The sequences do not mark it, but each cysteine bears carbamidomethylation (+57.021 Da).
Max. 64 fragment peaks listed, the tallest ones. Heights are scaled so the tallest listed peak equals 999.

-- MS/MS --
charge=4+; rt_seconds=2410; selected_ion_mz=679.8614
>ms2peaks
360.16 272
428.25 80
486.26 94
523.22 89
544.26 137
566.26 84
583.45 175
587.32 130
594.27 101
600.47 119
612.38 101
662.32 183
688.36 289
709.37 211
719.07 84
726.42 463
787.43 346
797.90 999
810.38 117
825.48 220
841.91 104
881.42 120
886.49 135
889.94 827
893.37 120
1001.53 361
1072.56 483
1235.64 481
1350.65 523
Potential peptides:
  ISGLVAANVIPSPFDYADVVTTTTHK (prob. 99%)
Elemental formula: C123H194N30O39
Monoisotopic mass: 2715.4119 Da
Error: +1.7 ppm
Share of listed intensity explained: 76%
Bonds covered: 14 of 25
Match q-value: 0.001
Cleavage: one end was not made by the enzyme
Ion assignments:
ion	m/z
y4	486.26
y5	587.32
y6	688.36
y7	787.43
y8	886.49
y9	1001.53
y10	1072.56
y11	1235.64
y12	1350.65
y14(2+)	797.90
y16(2+)	889.94
b7	612.38
b8	726.42
b9	825.48
y16-17(2+)	881.42
internal-PFDY	523.22

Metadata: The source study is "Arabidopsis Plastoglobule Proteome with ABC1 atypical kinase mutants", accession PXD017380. The material is from Arabidopsis thaliana. The sample: strain: Col-0; time: 2.5 weeks growth; medium: soil, 16 hour photoperiod. Digestion enzyme: trypsin. Instrument | Q Exactive.